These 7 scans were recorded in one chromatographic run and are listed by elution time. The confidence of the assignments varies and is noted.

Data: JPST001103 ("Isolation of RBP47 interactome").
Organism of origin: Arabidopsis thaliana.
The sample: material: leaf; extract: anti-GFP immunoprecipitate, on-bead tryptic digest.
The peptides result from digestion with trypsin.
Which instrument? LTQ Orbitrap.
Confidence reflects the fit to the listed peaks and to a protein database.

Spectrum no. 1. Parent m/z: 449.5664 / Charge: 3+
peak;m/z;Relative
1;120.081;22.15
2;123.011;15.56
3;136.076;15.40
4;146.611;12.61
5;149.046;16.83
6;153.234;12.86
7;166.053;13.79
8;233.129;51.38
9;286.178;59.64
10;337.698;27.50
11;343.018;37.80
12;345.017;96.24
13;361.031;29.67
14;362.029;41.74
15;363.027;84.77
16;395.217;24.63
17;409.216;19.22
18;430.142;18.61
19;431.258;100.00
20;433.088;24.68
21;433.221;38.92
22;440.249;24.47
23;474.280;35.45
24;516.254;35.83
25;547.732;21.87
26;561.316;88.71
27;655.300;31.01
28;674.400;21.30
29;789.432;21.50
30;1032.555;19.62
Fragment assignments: 337.698 is y(6) 2+, 395.217 is y(7) 2+, 409.216 is b(4)-H2O, 474.280 is y(4), 516.254 is y(9)-NH3 2+, 561.316 is y(5), 655.300 is b(6)-H2O, 674.400 is y(6), 789.432 is y(7)
Putative peptide: QAVQMDISGNRK
Certainty: 0.90

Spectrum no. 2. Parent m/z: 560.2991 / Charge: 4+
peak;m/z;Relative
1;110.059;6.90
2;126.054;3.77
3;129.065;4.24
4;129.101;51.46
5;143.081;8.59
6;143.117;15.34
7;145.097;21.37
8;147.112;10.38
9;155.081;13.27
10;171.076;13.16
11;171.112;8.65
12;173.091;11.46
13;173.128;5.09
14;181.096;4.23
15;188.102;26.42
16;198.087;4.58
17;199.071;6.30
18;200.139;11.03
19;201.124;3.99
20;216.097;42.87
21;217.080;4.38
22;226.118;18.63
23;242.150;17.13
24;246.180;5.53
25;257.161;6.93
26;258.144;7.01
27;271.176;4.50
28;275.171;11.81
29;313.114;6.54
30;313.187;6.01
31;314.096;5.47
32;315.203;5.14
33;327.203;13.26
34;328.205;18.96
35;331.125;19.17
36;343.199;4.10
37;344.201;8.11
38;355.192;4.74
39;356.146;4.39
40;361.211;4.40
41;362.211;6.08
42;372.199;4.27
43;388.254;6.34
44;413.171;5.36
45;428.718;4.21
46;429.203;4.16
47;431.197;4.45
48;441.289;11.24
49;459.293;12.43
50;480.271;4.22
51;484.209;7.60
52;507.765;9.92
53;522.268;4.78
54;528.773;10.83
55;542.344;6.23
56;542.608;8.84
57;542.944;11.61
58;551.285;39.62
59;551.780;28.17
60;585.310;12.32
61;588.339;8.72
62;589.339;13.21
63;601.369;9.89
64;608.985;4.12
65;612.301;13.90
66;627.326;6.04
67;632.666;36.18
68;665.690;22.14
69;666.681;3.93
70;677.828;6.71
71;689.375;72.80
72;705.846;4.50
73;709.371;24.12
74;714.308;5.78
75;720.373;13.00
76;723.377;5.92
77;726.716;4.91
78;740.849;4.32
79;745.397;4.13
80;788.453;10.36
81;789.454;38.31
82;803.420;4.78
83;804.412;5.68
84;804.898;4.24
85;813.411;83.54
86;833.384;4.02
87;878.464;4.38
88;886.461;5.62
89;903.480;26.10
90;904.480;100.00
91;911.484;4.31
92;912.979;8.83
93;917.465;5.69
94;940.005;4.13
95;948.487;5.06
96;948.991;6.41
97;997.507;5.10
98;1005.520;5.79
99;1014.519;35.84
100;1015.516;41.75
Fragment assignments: 129.101 is y(1)-H2O, 143.081 is int(AA), 143.117 is int(AV-CO), 145.097 is a(2), 147.112 is y(1), 155.081 is b(2)-H2O, 171.112 is int(AV), 173.091 is b(2), 200.139 is int(AK), 226.118 is b(3)-H2O, 242.150 is int(IQ), 246.180 is y(2), 257.161 is int(QK), 271.176 is int(AAK), 313.187 is int(AVAA), 315.203 is a(4), 343.199 is b(4), 356.146 is int(PEE), 507.765 is y(9) 2+, 542.608 is y(14) 3+, 542.944 is y(14) 3+ 13C, 585.310 is y(15) 3+, 601.369 is y(5), 608.985 is y(16) 3+, 612.301 is int(PEEQK), 627.326 is y(11)-NH3 2+, 632.666 is y(17) 3+, 665.690 is y(18) 3+, 689.375 is y(19) 3+, 709.371 is b(14)-H2O 2+, 803.420 is y(7), 804.412 is y(14)-H2O 2+, 804.898 is y(14)-NH3 2+, 813.411 is y(14) 2+, 904.480 is y(16)-NH3 2+, 912.979 is y(16) 2+, 917.465 is y(8), 948.487 is y(17) 2+, 948.991 is y(17) 2+ 13C, 997.507 is y(9)-NH3, 1014.519 is y(9), 1015.516 is y(9) 13C
Putative peptide: ATAVAAKPEEQKPNSN(deam)NIQVK
Certainty: 0.75
Other contenders: ATAVAAKPEEQKPNSNN(deam)IQVK (prob. 0.10); ATAVAAKPEEQKPN(deam)SNNIQVK (prob. 0.10)
Same sequence; the site is what is uncertain.

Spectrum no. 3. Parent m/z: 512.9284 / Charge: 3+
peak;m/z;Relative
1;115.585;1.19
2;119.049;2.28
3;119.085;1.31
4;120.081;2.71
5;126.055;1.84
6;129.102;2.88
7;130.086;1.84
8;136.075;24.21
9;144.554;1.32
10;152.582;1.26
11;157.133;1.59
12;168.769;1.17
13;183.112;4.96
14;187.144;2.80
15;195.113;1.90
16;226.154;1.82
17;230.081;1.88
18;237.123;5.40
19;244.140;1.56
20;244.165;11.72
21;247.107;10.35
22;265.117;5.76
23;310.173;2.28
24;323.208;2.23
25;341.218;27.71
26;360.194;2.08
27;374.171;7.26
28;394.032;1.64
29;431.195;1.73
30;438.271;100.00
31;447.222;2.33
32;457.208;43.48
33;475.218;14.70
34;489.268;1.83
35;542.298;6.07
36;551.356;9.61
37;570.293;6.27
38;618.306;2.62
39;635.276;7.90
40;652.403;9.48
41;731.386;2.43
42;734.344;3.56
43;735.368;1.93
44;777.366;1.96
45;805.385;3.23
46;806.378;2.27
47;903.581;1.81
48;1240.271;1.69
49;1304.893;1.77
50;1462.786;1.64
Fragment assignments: 120.081 is imm(F), 129.102 is y(1)-H2O, 130.086 is y(1)-NH3, 244.140 is b(2), 489.268 is y(4), 618.306 is y(5), 635.276 is b(5), 731.386 is y(6), 734.344 is b(6), 805.385 is b(7)
Putative peptide: SRFEDVAIEVENK selected as M+1
Certainty: 0.90

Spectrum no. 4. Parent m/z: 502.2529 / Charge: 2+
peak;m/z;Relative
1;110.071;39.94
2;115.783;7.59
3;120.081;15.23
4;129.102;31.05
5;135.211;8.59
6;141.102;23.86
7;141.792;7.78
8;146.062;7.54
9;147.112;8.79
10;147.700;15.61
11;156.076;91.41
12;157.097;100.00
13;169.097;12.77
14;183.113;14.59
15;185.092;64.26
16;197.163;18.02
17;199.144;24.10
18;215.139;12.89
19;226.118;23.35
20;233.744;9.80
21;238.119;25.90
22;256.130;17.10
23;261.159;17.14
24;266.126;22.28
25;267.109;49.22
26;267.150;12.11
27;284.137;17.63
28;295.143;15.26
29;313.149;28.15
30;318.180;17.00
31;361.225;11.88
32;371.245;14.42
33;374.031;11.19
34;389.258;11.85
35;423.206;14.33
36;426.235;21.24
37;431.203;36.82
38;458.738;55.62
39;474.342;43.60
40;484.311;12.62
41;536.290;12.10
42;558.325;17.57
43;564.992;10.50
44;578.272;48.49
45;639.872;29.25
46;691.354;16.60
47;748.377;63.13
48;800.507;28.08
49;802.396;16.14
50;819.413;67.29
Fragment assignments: 110.071 is imm(H), 120.081 is imm(F), 141.102 is int(PA-CO), 156.076 is y(1), 157.097 is a(2), 169.097 is int(PA), 185.092 is b(2), 226.118 is int(PAG), 238.119 is b(3)-H2O, 256.130 is b(3), 261.159 is int(LF), 266.126 is y(2)-H2O, 267.109 is y(2)-NH3, 284.137 is y(2), 295.143 is b(4)-H2O, 313.149 is b(4), 318.180 is int(GLF), 426.235 is b(5), 431.203 is y(3), 458.738 is y(8) 2+, 578.272 is y(4), 691.354 is y(5), 748.377 is y(6), 802.396 is y(7)-NH3, 819.413 is y(7)
Putative peptide: SPAGLFFQH
Certainty: 0.99

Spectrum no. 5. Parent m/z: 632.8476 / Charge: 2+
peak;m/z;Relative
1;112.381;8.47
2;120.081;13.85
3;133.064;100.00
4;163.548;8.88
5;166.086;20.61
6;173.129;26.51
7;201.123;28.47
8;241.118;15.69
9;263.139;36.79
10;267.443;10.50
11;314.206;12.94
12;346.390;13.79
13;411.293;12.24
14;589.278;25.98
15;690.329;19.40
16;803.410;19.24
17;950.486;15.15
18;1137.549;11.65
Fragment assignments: 120.081 is imm(F), 173.129 is a(2), 201.123 is b(2), 314.206 is b(3), 589.278 is y(5), 690.329 is y(6), 803.410 is y(7), 950.486 is y(8)
Putative peptide: SLLFLTPSEEK selected as M+1
Certainty: 0.99

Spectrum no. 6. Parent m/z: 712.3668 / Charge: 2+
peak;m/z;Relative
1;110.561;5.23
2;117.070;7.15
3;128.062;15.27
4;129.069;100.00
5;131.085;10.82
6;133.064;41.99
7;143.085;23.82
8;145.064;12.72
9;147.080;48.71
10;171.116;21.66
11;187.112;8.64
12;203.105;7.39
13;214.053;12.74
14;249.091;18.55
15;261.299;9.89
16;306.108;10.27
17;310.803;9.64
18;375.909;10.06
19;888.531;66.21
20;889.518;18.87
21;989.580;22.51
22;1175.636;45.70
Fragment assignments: 249.091 is b(2), 888.531 is y(7), 989.580 is y(8), 1175.636 is y(10)
Putative peptide: TM(ox)GETPVQYLLR
Certainty: 0.90

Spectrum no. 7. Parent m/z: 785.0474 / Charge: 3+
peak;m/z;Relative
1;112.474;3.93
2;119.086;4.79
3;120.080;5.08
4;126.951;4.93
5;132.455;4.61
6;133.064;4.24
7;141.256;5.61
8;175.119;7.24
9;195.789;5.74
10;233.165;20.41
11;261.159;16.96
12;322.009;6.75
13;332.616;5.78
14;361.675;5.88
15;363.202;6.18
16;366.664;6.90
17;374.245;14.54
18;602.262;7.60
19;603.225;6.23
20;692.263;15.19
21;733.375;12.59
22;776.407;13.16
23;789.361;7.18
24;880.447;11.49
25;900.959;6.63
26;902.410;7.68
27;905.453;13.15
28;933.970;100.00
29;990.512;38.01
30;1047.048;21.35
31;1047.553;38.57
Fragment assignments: 120.080 is imm(F), 175.119 is y(1), 363.202 is y(3), 692.263 is b(6), 733.375 is y(7), 880.447 is y(8), 902.410 is b(8)
Putative peptide: RDEGSM(ox)PIQNTNLFAALDTSR selected as M+1
Certainty: 0.90